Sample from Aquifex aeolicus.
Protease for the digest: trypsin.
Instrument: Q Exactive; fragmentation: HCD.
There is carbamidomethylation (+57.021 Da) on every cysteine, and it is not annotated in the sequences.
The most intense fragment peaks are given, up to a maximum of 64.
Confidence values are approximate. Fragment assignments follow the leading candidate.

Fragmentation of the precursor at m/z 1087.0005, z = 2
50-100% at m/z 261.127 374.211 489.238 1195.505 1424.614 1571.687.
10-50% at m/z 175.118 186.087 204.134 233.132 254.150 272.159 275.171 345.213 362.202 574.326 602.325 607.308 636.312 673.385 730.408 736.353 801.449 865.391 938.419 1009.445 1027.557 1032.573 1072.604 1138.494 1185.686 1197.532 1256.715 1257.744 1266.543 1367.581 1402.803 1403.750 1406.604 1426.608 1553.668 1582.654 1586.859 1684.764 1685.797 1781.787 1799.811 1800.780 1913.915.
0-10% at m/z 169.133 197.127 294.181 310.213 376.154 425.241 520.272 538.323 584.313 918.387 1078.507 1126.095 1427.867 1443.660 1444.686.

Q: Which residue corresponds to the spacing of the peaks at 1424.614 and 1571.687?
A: The difference is 147.073, which corresponds to phenylalanine (F), residue mass 147.068.

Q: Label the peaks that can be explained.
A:
mz,ion
197.127,b2-CH4SO
204.134,y2
233.132,a2
261.127,b2
275.171,y3
310.213,b3-CH4SO
362.202,y4
374.211,b3
425.241,b4-CH4SO
489.238,b4
520.272,y6
538.323,b5-CH4SO
574.326,a5
584.313,b5-H2O
602.325,b5
607.308,y7
736.353,y8
865.391,y9
1009.445,y11
1138.494,y12
1195.505,y13
1266.543,y14
1367.581,y15
1406.604,y16-H2O
1424.614,y16
1553.668,y17-H2O
1571.687,y17
1684.764,y18
1781.787,y19-H2O
1799.811,y19

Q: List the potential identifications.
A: M(ox)LIDIFGTAGEGSEESSASAGK
How sure: confident